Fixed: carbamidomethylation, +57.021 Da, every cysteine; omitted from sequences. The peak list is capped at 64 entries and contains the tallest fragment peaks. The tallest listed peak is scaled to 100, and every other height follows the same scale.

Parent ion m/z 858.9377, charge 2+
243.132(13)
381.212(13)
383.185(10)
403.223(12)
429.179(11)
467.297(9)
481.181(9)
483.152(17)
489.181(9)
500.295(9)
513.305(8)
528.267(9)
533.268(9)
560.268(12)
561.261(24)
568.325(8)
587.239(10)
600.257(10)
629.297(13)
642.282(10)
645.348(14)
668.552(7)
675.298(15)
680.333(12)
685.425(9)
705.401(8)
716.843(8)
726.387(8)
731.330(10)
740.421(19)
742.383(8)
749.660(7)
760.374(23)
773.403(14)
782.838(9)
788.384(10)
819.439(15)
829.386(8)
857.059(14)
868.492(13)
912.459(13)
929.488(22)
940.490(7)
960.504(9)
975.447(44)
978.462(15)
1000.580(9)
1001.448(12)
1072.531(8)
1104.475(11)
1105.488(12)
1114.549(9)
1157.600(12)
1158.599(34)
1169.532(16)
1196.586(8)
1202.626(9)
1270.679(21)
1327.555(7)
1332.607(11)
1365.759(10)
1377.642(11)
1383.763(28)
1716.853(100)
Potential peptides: {"M[+15.9949]GEIIDLGVQNGLVDK": "highly likely, 90%"}
Modifications: oxidation on M1
Intensity explained: 36%
Bond coverage: 7 of 15
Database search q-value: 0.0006
Precursor neutral mass: 1715.861 Da
What each peak is: 383.185 b(4)-CH4SO, 429.179 b(4)-H2O, 513.305 y(5)-H2O, 560.268 b(5), 645.348 y(6), 675.298 b(6), 773.403 y(7), 788.384 b(7), 912.459 y(9)-NH3, 929.488 y(9), 1072.531 b(10), 1157.600 y(11), 1169.532 b(11)-NH3, 1270.679 y(12), 1365.759 y(13)-H2O, 1383.763 y(13), 1716.853 precursor

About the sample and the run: Protein digestion was performed with trypsin. Analysis was carried out on timsTOF Pro.